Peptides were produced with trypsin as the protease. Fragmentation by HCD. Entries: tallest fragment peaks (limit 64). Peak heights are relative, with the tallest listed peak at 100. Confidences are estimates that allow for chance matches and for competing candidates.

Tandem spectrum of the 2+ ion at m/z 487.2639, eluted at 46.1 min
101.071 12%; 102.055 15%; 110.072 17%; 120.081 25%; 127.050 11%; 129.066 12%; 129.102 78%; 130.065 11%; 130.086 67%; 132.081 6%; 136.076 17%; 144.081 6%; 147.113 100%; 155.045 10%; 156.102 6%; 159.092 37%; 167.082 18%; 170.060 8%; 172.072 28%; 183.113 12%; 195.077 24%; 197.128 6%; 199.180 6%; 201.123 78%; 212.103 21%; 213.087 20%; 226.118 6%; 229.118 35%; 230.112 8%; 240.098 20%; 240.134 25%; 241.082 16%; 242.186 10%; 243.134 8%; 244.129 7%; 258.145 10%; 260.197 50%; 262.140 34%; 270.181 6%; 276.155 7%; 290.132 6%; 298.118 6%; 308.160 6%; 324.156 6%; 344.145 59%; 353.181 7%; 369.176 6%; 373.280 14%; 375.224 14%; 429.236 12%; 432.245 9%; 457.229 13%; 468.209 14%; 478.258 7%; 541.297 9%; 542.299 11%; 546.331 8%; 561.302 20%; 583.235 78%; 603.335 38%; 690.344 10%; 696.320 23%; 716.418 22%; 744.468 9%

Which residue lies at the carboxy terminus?
Lysine, written K.

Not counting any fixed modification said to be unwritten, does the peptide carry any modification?
No, there is none to report.

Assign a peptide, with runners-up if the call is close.
1. QELDDILK	secure

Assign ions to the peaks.
147.113 -> y1+ | 129.102 -> y1-H2O+ | 583.235 -> b5-H2O+ | 130.086 -> y1-NH3+ | 344.145 -> internal-LDD | 260.197 -> y2+ | 603.335 -> y5+ | 696.320 -> b6-H2O+ | 716.418 -> y6+ | 240.098 -> b2-H2O+ | 241.082 -> b2-NH3+ | 102.055 -> immonium E | 468.209 -> b4-H2O+ | 373.280 -> y3+ | 457.229 -> internal-LDDI | 101.071 -> a1+ | 242.186 -> y2-H2O+ | 230.112 -> a2+ | 353.181 -> b3-H2O+ | 478.258 -> p-H2O++

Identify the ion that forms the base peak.
m/z 147.113 is y1+: the last residue (K), charge 1+.

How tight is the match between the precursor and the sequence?
The m/z calculates to 487.2637, so the error is +0.5 ppm.